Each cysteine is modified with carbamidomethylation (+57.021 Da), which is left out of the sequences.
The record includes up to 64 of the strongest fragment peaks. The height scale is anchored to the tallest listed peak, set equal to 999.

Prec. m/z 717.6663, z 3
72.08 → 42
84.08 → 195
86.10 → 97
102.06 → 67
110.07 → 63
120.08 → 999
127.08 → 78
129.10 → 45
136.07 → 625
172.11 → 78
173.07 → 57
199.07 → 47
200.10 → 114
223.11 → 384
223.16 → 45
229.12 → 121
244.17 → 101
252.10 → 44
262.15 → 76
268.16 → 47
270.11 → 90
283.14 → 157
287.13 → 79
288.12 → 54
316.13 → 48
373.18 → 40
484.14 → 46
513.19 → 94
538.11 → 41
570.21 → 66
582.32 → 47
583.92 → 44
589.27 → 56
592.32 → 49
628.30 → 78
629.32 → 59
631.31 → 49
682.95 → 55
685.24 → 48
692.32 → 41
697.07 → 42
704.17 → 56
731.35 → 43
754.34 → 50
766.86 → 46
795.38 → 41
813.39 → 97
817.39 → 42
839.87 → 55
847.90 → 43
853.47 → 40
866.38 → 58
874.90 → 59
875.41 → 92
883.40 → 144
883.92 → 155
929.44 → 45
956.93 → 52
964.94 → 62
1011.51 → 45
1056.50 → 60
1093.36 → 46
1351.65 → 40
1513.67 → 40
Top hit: ESAQDGMSIELHPGAK[Carbamyl]AYFG - 40%
Peak assignments: 223.11 (y2); 628.30 (y5); 288.12 (b3); 847.90 (b16++); 883.40 (b17++); 964.94 (b18++); 199.07 (b2-H2O); 270.11 (b3-H2O); 513.19 (b5-H2O); 570.21 (b6-H2O); 874.90 (b17-NH3++); 172.11 (internal-AQ-CO); 200.10 (internal-AQ); 287.13 (internal-SAQ); 86.10 (Imm-L/I); 110.07 (Imm-H); 120.08 (Imm-F); 136.07 (Imm-Y)

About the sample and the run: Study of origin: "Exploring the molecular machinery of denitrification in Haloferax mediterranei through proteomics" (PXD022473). Species of origin: Haloferax mediterranei ATCC 33500. Membrane pellet solubilised with Triton X-100, enriched by DEAE-Sepharose then Q-Sepharose; TCA precipitation, reduction, alkylation, trypsin in-solution digestion, C18 desalting; Agilent 1290 LC with AdvanceBio peptide mapping column, 6550 QTOF, positive ESI, Auto MS/MS top 20. Cleaved with trypsin. Fragmentation used: CID.